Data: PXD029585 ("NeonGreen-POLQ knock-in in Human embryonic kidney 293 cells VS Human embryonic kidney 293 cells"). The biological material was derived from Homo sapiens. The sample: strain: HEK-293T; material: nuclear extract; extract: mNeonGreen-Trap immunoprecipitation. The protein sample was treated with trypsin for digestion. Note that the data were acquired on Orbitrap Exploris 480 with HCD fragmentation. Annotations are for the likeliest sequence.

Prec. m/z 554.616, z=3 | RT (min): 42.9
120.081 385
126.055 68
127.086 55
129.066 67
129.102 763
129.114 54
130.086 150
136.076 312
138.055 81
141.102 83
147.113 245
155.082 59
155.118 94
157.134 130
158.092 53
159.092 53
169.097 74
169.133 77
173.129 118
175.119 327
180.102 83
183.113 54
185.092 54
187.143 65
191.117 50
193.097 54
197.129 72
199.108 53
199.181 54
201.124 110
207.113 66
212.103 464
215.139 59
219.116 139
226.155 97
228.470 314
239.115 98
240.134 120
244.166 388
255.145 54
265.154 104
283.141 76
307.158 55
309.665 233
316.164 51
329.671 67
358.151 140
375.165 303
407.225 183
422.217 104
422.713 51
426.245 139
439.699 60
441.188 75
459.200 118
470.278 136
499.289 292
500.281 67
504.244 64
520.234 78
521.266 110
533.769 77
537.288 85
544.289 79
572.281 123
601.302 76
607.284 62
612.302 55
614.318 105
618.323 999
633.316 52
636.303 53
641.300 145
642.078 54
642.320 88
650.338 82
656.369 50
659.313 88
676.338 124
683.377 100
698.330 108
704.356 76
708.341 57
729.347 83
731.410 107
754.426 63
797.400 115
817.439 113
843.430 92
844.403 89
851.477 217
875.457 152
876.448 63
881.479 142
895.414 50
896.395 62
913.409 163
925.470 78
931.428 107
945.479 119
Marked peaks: y1 +K at 147.11, y2 +P at 244.17, y3 +Y at 407.23, y4 +N at 521.27, y5 +P at 618.32, y5^2+ at 309.67, y6 +L at 731.41, y8 +GS at 875.46, b3 +GYH at 358.15, b4 +T at 459.20, b5 +L at 572.28, b6 +S at 659.31, b8 +QG at 844.40, b9 +S at 931.43, y1-H2O at 129.10, y1-NH3 at 130.09, y2-H2O at 226.16, y4-NH3 at 504.24, y5-NH3 at 601.30, b4-H2O at 441.19, b6-H2O at 641.30, b9-H2O at 913.41, a2 at 193.10, a5 at 544.29, internal PNY at 375.17, imm. Y at 136.08
Proposed peptide: GYHTLSQGSLPNYPK
Match confidence: confident
Modified residues: none; Molecular formula: C75H112N20O23; Monoisotopic mass: 1660.8209 Da; Explained intensity: 42%; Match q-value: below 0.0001; Species: Homo sapiens; Order taken from the database: G1-H3